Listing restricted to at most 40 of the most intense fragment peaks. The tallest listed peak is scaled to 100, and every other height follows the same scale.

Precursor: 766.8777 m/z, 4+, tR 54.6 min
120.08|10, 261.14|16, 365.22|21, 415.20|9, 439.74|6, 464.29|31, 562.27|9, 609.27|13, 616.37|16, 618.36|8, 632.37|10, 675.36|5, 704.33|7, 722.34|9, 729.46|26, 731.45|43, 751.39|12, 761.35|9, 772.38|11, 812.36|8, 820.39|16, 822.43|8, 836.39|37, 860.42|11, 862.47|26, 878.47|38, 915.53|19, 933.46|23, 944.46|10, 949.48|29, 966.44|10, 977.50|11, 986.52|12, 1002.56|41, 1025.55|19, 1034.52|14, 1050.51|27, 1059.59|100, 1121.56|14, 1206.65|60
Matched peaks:
609.27 → y5
722.34 → y6 +L
836.39 → y7 +N
949.48 → y8 +L
1050.51 → y9 +T
1121.56 → y10 +A
365.22 → b4
464.29 → b5 +V
618.36 → b7 +PG
731.45 → b8 +I
878.47 → b9 +M[+15.9949]
1025.55 → b10 +F
415.20 → internal PGIM[+15.9949]
120.08 → imm. F
First choice: VPPAVPGIM[+15.9949]FLSGGQSEMEATLNLNSM[+15.9949]NK
ID confidence: favoured
Other candidates: VPPAVPGIMFLSGGQSEM[+15.9949]EATLNLNSM[+15.9949]NK - outside chance
Positional isomers that this scan does not fully resolve.
Source protein: Fructose-bisphosphate aldolase (PPAR00522_LOCUS4779, A0A7S0USX9); Protein positions: 120-148

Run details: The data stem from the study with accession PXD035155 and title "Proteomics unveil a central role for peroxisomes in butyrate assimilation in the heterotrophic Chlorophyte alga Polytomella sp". The sample is from Polytomella sp. SAG 198.80. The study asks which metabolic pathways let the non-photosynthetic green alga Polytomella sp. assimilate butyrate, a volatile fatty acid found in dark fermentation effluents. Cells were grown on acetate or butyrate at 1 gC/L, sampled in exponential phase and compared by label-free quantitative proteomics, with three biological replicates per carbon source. Cleaved with trypsin. Source instrument: Q Exactive HF.